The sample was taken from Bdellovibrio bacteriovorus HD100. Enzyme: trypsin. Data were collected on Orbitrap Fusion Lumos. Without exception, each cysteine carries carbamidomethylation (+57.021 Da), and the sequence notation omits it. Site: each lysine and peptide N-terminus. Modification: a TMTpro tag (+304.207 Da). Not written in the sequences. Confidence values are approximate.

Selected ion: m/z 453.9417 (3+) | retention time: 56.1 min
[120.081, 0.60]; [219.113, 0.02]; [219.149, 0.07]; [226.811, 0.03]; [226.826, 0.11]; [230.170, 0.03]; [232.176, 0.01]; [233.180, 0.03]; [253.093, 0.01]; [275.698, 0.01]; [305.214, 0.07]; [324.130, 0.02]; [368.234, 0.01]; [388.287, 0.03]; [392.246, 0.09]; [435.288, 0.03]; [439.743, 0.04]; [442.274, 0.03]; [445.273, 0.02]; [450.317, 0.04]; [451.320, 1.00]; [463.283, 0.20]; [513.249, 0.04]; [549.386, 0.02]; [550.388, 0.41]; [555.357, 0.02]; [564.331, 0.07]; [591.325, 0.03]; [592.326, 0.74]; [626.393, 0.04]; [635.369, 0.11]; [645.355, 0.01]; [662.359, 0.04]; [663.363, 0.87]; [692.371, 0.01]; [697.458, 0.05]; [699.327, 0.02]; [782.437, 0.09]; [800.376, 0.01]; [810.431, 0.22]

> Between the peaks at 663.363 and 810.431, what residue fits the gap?
The spacing of 147.068 matches phenylalanine (F), whose residue mass is 147.068.

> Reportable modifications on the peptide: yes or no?
Negative.

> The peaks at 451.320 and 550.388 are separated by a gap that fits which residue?
The peaks are 99.068 apart, matching valine (V) with residue mass 99.068.

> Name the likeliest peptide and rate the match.
SAEAFVK
Match confidence: 99%

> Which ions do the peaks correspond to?
451.320: y1, 550.388: y2, 275.698: y2^2, 697.458: y3, 392.246: b1, 463.283: b2, 592.326: b3, 663.363: b4, 810.431: b5, 445.273: b2-H2O, 645.355: b4-H2O, 435.288: a2, 564.331: a3, 635.369: a4, 782.437: a5, 219.113: int AF, 120.081: imm. F, 305.214: tag ion
Looks chimeric with: HIAHDFNDPLTWSHNR (5+, m/z 453.63): 513.249: y4, 555.357: b2, 626.393: b3, 699.327: y5, 800.376: y6